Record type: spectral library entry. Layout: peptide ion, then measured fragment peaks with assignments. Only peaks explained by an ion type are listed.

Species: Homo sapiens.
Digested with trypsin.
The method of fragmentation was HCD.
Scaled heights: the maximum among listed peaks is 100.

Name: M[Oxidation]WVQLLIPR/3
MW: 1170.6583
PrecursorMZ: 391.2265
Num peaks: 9
175.119 49 y1+
255.144 6 y2-NH3+
272.171 100 y2+
334.122 31 b2+
385.255 73 y3+
433.190 37 b3+
498.341 64 y4+
561.254 23 b4+
674.340 10 b5+
Probability: 99%

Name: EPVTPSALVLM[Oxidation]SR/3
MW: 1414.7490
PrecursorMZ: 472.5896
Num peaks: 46
157.097 4 int. PS-CO
167.081 3 int. PS-H2O
173.128 10 int. VT-CO
175.119 6 y1+
183.113 3 int. VT-H2O
185.091 4 int. PS
185.165 13 int. LV-CO
197.128 2 int. PV
199.107 3 a2+
201.123 9 int. VT
209.092 11 b2-H2O+
213.159 6 int. LV
238.118 10 int. PSA-H2O
245.124 3 y2-NH3+
256.129 11 int. PSA
261.639 10 y4++
262.152 13 y2+
298.176 3 a3+
308.160 3 b3-H2O+
311.173 7 y5++
345.187 15 y3-CH4SO+
357.175 3 int. TPSA
369.213 11 int. PSAL
409.190 33 y3+
427.216 7 b4+
458.271 56 y4-CH4SO+
468.280 4 int. PSALV
495.275 9 y9++
506.261 3 b5-H2O+
522.269 100 y4+
545.800 2 y10++
557.340 39 y5-CH4SO+
593.292 9 b6-H2O+
611.298 3 b6+
621.337 56 y5+
664.329 14 b7-H2O+
670.420 7 y6-CH4SO+
682.338 26 b7+
734.421 11 y6+
741.456 4 y7-CH4SO+
777.410 8 b8-H2O+
795.422 18 b8+
805.466 9 y7+
828.495 4 y8-CH4SO+
892.492 7 y8+
894.501 4 b9+
Probability: 99%